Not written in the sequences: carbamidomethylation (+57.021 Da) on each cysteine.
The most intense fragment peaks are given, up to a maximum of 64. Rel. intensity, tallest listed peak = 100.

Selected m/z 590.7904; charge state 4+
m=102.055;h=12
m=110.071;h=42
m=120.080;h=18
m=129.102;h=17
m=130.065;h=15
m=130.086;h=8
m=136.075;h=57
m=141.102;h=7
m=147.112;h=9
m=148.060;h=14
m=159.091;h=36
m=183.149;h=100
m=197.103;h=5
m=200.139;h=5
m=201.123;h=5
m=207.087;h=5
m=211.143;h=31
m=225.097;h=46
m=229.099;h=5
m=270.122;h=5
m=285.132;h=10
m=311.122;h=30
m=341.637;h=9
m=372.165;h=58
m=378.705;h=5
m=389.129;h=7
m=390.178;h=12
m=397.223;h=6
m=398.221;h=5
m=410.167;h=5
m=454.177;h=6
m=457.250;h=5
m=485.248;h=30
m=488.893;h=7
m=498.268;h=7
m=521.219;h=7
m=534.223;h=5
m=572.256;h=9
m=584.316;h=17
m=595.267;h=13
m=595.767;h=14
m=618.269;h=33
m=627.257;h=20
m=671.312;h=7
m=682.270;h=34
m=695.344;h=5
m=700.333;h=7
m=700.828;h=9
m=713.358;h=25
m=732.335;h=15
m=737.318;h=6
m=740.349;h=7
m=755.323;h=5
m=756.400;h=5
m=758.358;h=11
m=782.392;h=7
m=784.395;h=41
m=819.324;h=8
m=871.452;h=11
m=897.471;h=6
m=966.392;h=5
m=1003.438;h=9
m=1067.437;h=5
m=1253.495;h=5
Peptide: SHFIVEALPIWTFHPMCM[+15.9949]K [probable] or SHFIVEALPIWTFHPM[+15.9949]CMK [unlikely]
The fragments leave the site open.
Theoretical neutral mass: 2359.1316 Da | Mass error: +0.4 ppm | Measured neutral mass: 2359.132 Da
Fragment assignments for the leading candidate: 102.055: imm(E), 110.071: imm(H), 120.080: imm(F), 129.102: y1-18, 130.086: y1-17, 147.112: y1, 159.091: imm(W), 183.149: internal LP-28, 197.103: a2, 207.087: b2-18, 211.143: internal LP, 225.097: b2, 229.099: internal PM, 285.132: internal HF, 341.637: y5^2, 372.165: b3, 389.129: internal PMC, 390.178: y3-64, 397.223: internal PIW, 410.167: y6^2, 454.177: y3, 457.250: a4, 485.248: b4, 498.268: internal PIWT, 521.219: y4-64, 534.223: y8^2, 572.256: internal WTFH, 584.316: b5, 595.267: y9-64^2, 595.767: y9-64^2+i, 618.269: y5-64, 627.257: y9^2, 682.270: y5, 695.344: b6-18, 700.333: y11-64^2, 700.828: y11-64^2+i, 713.358: b6, 732.335: y11^2, 756.400: a7, 782.392: internal PIWTFH, 784.395: b7, 819.324: y6, 897.471: b8, 966.392: y7, 1003.438: y8-64, 1067.437: y8

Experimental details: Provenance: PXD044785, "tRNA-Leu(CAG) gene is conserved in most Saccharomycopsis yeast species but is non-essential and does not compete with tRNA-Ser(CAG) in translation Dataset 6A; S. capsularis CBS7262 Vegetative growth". Sample: Saccharomycopsis capsularis. The sample: strain: CBS7262; material: cells; time: vegetative growth, 3 days; medium: YPD agar. Proteins were subjected to digestion with trypsin. The peptide ions were fragmented by HCD; the mass spectrometer was Q Exactive.